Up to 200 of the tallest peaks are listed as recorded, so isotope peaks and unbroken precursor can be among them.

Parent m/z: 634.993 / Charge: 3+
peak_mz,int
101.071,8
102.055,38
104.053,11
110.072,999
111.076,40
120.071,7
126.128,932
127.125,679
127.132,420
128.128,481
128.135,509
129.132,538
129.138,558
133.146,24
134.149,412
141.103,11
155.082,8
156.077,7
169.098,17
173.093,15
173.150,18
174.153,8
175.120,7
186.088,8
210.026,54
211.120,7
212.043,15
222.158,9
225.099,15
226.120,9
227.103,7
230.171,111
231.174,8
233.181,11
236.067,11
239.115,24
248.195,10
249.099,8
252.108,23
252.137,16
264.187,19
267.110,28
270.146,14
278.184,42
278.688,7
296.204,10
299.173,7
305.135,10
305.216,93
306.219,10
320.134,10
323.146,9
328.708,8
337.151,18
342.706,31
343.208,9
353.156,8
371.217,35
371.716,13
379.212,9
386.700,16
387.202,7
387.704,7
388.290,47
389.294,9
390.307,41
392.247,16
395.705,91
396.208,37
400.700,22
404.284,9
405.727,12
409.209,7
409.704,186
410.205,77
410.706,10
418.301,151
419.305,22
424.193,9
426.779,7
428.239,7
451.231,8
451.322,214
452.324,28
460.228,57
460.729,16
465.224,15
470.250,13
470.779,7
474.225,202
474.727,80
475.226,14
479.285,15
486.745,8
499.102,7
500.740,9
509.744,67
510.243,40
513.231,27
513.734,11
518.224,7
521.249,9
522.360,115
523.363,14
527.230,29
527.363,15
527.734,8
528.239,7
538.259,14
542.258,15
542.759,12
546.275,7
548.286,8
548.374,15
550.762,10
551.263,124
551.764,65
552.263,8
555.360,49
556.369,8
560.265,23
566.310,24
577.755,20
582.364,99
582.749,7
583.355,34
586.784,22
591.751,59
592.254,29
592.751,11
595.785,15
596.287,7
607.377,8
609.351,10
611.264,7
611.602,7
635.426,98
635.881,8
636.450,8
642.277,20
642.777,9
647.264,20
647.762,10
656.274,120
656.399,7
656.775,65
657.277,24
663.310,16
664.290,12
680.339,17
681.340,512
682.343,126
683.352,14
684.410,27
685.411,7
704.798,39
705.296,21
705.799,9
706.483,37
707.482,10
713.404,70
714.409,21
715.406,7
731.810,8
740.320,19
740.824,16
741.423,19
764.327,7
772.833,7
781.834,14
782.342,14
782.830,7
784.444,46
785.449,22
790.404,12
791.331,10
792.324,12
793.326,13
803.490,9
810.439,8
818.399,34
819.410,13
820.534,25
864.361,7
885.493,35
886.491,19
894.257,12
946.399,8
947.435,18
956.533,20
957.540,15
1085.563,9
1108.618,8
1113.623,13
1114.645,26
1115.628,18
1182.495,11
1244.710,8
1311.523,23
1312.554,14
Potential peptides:
  [+304.2071]-SSSDHEATAMMK[+304.2071]: 99%
Elemental formula: C66[13C]14H133N17[15N]4O27S2
Share of listed intensity explained: 75%
Backbone bonds with an ion: 11 of 11
Protein: Outer mitochondrial transmembrane helix translocase (Atad1, Q9D5T0)
Protein positions: 202-213
Protein's organism: Mus musculus
Measured neutral mass: 1901.957 Da
Residues the ladder does not order: none
Explained peaks:
ion	m/z
y1	451.32
y2	582.36
y3	713.40
y4	784.44
y5	885.49
y6	956.53
y7	1085.56
b1	392.25
b2	479.29
b3	566.31
b4	681.34
b5	818.40
b5^2	409.70
b6	947.44
b6^2	474.23
b7^2	509.74
b8^2	560.27
b9^2	595.79
y6-NH3^2	470.25
b5-H2O^2	400.70
b6-H2O^2	465.22
b7-H2O^2	500.74
b8-H2O^2	551.26
b9-H2O^2	586.78
a5	790.40
int. AT-H2O	155.08
int. AT	173.09
int. HE-CO	239.12
int. HE-H2O	249.10
int. HE	267.11
imm(E)	102.06
imm(M)	104.05
imm(H)	110.07
tag ion	305.22
reporter ion	126.13
reporter ion	127.13
reporter ion	127.13
reporter ion	128.13
reporter ion	128.14
reporter ion	129.13
reporter ion	129.14
reporter ion	133.15
reporter ion	134.15
imm(H)+i	111.08
tag ion+i	306.22
b5^2+i	410.21
b5^2+2i	410.71
y1+i	452.32
b6^2+i	474.73
b6^2+2i	475.23
b7^2+i	510.24
b8-H2O^2+i	551.76
b8-H2O^2+2i	552.26
b9^2+i	596.29
b4+i	682.34
b4+2i	683.35
y3+i	714.41
y4+i	785.45
b5+i	819.41
y5+i	886.49
y6+i	957.54

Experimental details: Species sampled: Mus musculus. Sample conditions: material: medial prefrontal cortex. Proteins were cut into peptides with trypsin. The spectra were recorded on Orbitrap Fusion Lumos.